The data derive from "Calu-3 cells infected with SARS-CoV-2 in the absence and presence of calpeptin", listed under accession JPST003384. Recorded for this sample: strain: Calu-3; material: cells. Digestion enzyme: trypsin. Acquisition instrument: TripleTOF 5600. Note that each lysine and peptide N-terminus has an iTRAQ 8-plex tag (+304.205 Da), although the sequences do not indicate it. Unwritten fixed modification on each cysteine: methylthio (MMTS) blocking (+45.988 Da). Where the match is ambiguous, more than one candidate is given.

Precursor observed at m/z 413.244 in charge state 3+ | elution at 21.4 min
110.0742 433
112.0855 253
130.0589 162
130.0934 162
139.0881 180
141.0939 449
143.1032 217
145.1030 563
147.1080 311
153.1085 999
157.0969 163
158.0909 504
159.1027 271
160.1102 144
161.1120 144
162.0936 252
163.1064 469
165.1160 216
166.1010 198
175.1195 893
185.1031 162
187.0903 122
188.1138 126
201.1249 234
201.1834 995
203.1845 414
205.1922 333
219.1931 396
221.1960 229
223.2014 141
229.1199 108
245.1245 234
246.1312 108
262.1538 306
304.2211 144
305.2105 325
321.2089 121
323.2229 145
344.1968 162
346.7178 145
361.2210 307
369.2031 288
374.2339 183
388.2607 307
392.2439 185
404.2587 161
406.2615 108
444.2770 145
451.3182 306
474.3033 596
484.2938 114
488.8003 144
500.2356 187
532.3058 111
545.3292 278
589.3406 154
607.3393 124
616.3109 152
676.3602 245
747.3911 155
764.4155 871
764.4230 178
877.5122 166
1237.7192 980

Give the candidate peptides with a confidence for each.
TRSDIVSR (0.99)

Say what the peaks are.
- y1, 175.1195
- y2, 262.1538
- y3, 361.2210
- y4, 474.3033
- y5, 589.3406
- y6, 676.3602
- b1, 406.2615
- b4, 764.4230
- b5, 877.5122
- b7^2, 532.3058
- y1-NH3, 158.0909
- y2-NH3, 245.1245
- y3-NH3, 344.1968
- b2-NH3, 545.3292
- b4-NH3, 747.3911
- precursor, 1237.7192

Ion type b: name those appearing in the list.
b1, b4, b5 and b7.

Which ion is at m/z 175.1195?
At m/z 175.1195: y1, corresponding to the last residue (R), charge 1+.

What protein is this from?
Protein disulfide-isomerase A6 (PDIA6, Q15084), residues 257 to 264.